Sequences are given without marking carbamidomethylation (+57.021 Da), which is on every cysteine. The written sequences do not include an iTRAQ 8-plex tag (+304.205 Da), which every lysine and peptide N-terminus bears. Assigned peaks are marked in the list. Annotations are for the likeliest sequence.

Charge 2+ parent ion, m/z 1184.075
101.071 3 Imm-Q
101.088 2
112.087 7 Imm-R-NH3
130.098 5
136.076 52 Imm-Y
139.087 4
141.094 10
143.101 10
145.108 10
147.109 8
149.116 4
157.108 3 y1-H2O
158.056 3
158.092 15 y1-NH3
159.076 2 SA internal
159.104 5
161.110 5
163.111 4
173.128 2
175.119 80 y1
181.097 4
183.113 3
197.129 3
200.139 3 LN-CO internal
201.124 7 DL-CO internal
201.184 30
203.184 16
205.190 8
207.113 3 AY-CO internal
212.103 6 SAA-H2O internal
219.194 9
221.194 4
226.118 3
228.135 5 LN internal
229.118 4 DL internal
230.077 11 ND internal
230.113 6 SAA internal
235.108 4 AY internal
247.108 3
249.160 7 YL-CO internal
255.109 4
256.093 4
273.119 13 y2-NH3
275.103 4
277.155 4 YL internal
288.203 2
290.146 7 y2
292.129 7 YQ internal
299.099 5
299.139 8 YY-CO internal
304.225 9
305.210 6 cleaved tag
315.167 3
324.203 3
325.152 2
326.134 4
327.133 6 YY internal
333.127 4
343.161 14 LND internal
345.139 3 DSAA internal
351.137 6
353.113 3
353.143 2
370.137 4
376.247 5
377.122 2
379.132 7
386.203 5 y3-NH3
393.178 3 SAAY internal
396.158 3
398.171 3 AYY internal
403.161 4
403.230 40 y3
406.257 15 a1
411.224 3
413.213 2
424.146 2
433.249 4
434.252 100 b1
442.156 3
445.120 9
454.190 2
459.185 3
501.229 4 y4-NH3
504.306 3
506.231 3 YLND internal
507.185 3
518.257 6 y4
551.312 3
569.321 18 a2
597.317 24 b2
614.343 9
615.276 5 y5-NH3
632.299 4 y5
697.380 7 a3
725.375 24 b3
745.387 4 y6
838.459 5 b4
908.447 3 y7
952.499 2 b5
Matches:
* EYQLNDSAAYYLNDLDR (confident)
Mods: only the fixed ones
Theoretical neutral mass: 2366.1333 Da
Share of listed intensity explained: 67%
Measured neutral mass: 2366.135 Da

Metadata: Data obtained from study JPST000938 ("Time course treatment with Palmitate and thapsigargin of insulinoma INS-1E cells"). The sample under study is from Rattus rattus. The proteins had been digested by trypsin. Acquired on LTQ Orbitrap Velos with HCD.